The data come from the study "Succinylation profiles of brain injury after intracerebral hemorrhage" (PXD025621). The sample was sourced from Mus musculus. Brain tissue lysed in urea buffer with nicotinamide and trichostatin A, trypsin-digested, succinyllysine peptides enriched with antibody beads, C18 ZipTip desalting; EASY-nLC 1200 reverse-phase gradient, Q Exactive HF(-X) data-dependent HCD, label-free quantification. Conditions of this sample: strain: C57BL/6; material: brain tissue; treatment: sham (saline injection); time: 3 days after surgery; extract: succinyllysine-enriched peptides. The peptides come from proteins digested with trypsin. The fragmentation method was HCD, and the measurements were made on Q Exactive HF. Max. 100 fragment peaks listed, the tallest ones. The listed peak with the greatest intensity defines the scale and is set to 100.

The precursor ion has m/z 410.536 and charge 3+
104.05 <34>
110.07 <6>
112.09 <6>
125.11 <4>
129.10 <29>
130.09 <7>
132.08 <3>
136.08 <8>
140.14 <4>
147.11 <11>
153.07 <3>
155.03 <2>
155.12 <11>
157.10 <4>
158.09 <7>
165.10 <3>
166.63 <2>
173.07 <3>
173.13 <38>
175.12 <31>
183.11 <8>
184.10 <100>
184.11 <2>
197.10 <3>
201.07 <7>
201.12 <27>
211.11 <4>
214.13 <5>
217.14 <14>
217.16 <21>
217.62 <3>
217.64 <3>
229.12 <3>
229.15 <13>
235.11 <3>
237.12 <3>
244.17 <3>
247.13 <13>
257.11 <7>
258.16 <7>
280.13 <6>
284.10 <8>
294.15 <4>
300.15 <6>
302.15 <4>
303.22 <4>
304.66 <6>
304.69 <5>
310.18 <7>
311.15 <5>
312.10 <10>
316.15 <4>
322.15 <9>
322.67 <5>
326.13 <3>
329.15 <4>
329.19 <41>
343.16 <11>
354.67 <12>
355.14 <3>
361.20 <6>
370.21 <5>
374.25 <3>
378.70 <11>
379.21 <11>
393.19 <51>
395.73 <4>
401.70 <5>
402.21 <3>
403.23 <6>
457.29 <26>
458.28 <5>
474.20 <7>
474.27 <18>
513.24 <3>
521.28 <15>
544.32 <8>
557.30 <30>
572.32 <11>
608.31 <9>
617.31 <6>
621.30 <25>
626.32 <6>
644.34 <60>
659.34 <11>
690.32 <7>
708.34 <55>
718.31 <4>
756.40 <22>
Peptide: MNK(succ)PSDGRPK 40%
Precursor neutral mass: 1228.586 Da
Annotation:
147.11: y1
244.17: y2
457.29: y4
229.15: y4++
572.32: y5
659.34: y6
756.40: y7
378.70: y7++
474.20: b3
129.10: y1-H2O
130.09: y1-NH3
104.05: immonium M
112.09: immonium R-NH3